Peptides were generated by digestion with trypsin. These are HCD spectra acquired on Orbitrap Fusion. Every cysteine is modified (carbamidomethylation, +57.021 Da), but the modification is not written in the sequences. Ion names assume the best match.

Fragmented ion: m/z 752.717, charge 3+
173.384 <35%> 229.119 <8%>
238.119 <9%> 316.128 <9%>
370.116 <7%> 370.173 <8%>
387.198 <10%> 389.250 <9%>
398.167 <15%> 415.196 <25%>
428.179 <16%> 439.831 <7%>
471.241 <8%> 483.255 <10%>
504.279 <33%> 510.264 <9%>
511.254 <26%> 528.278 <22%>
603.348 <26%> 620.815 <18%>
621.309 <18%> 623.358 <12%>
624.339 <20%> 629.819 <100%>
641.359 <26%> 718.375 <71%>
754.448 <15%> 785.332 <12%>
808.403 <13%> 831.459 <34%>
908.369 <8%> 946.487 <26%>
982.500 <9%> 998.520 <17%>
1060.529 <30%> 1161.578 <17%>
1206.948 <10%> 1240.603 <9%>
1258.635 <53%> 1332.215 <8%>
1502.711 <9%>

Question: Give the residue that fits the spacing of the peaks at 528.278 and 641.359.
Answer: They sit 113.081 apart, and that matches leucine or isoleucine (L/I) (residue mass 113.084).

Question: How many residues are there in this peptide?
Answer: Number of residues: 21.

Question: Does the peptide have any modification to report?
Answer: No reportable modification.

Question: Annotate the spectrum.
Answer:
m/z 629.819: y11(2+)
m/z 718.375: y6
m/z 1258.635: y11
m/z 831.459: y7
m/z 504.279: y4
m/z 1060.529: y9
m/z 946.487: y8
m/z 603.348: y5
m/z 641.359: b7
m/z 511.254: b6-NH3
m/z 415.196: b5
m/z 528.278: b6
m/z 624.339: b7-NH3
m/z 621.309: y11-NH3(2+)
m/z 620.815: y11-H2O(2+)
m/z 1161.578: y10
m/z 998.520: b10
m/z 428.179: int PTND
m/z 754.448: b8
m/z 398.167: b5-NH3
m/z 808.403: y14(2+)
m/z 623.358: b7-H2O
m/z 387.198: a5
m/z 389.250: y3
m/z 316.128: b4
m/z 510.264: b6-H2O
m/z 1502.711: y13
m/z 229.119: int LD

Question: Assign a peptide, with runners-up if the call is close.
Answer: SGGNVLLLDEPTNDLDVDTLR
Chance of being right: 99%